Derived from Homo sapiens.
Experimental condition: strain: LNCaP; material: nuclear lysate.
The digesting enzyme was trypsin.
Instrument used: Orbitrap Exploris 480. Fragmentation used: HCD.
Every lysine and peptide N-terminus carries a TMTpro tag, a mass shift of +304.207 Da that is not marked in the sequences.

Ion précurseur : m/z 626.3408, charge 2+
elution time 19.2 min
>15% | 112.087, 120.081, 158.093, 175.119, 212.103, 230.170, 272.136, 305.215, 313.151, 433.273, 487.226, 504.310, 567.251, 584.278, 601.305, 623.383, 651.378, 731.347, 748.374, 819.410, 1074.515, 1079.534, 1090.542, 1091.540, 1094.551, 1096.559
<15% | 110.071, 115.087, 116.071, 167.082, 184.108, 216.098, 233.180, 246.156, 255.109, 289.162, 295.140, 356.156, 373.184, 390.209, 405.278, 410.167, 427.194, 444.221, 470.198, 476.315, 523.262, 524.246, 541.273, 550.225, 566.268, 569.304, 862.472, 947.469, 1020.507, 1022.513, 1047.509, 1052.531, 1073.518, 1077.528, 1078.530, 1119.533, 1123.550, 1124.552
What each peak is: y1 +R at 175.12 | y2 +N at 289.16 | y3 +T at 390.21 | y5 +PN at 601.31 | y6 +F at 748.37 | y7 +A at 819.41 | b1 +Q at 433.27 | b2 +A at 504.31 | b3 +F at 651.38 | b5 +PN at 862.47 | y1-NH3 at 158.09 | y2-NH3 at 272.14 | y3-NH3 at 373.18 | y4-NH3 at 487.23 | y5-NH3 at 584.28 | y6-NH3 at 731.35 | a1 at 405.28 | a2 at 476.32 | a3 at 623.38 | internal-PN-CO at 184.11 | internal-PN at 212.10 | internal-NT at 216.10 | internal-PNT-H2O at 295.14 | internal-PNT at 313.15 | internal-PNTN at 427.19 | R-NH3 immonium at 112.09 | F immonium at 120.08 | whole tag at 305.22
Proposed peptide: QAFPNTNR, probability 99%
Modified residues: only the fixed ones
Chemical formula: C48[13C]7H87N15[15N]2O16
Backbone bonds with an ion: 6 of 7
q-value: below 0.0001
Source protein: Elongation factor 1-gamma (EEF1G, P26641)
Protein positions: 182-189
Measured neutral mass: 1250.667 Da